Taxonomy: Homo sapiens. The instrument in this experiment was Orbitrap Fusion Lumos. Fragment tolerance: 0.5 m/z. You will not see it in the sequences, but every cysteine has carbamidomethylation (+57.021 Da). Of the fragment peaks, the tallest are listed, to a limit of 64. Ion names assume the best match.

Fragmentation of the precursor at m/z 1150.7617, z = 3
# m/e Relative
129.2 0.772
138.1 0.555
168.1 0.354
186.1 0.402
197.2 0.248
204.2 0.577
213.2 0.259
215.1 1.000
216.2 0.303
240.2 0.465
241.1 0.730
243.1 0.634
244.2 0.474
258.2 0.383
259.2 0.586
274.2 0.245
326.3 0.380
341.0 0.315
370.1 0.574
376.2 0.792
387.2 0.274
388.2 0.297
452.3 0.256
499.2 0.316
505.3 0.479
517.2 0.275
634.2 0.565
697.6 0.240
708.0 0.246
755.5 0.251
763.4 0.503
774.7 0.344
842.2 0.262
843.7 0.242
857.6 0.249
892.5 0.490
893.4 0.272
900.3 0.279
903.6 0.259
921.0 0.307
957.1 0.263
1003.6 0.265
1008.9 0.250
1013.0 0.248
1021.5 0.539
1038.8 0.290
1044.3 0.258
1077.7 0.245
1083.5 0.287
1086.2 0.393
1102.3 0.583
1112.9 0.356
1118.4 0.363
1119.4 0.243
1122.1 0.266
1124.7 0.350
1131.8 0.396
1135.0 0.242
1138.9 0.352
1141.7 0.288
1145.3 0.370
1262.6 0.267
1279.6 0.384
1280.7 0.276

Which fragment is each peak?
376.2 (y4+) | 505.3 (y5+) | 634.2 (y6+) | 763.4 (y7+) | 892.5 (y8+) | 1021.5 (y9+) | 1279.6 (y11+) | 243.1 (b2+) | 1083.5 (b9+) | 129.2 (y1-H2O+) | 1262.6 (y11-NH3+) | 1013.0 (b17-H2O++) | 1077.7 (b18-H2O++) | 215.1 (a2+) | 1118.4 (precursor-H3PO4+++) | 893.4 (y8+ isotope) | 1280.7 (y11+ isotope)

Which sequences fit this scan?
EITDGEEKT(+79.97)EGEEEQEEEEEEEEEEGGDK
Est. probability: 0.85
Also possible: EIT(+79.97)DGEEKTEGEEEQEEEEEEEEEEGGDK [0.15]
Same sequence; the site is what is uncertain.

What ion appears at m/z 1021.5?
The peak at m/z 1021.5 is assigned to y9+, which represents the last 9 residues (EEEEEGGDK), charge 1+.

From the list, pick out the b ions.
b2 and b9.

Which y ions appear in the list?
y4, y5, y6, y7, y8, y9 and y11.

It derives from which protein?
Protein canopy homolog 4 (CNPY4, Q8N129), residues 205 to 233.